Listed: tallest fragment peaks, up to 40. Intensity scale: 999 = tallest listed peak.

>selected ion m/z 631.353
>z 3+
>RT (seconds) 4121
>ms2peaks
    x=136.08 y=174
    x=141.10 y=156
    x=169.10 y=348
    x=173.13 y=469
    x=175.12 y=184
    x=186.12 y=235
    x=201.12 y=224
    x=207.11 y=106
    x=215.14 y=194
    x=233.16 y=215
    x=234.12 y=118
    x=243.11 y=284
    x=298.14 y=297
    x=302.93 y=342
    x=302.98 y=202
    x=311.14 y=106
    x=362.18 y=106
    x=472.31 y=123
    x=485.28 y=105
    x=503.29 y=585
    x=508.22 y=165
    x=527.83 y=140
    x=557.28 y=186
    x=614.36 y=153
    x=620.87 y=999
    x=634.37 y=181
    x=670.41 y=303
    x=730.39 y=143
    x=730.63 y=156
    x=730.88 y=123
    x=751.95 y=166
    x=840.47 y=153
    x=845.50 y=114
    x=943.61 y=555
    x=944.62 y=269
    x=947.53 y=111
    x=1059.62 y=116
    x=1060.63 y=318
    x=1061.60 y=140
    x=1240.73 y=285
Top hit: AGNFYVPAEPKLAFVIR
ID confidence: good, 90%
Next best: n/a
Molecular formula: C91H138N22O22
Explained intensity: 38%
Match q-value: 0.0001
Precursor neutral mass: 1891.037 Da
Peak identities: 136.08 [imm. Y]; 175.12 [y1]; 243.11 [b3]; 298.14 [internal-PAE]; 472.31 [y8(2+)]; 527.83 [y9-H2O(2+)]; 620.87 [y11(2+)]; 670.41 [y12(2+)]; 751.95 [y13(2+)]; 943.61 [y8]; 1240.73 [y11]

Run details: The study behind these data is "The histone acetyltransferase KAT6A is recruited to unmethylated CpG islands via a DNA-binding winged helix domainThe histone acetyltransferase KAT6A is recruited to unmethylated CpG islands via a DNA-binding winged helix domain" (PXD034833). Species: Homo sapiens. Sample details: strain: HEK293; material: cells; extract: FLAG immunoprecipitation. The sample was digested using trypsin. The mass spectrometer used was Q Exactive HF, with HCD as the fragmentation method.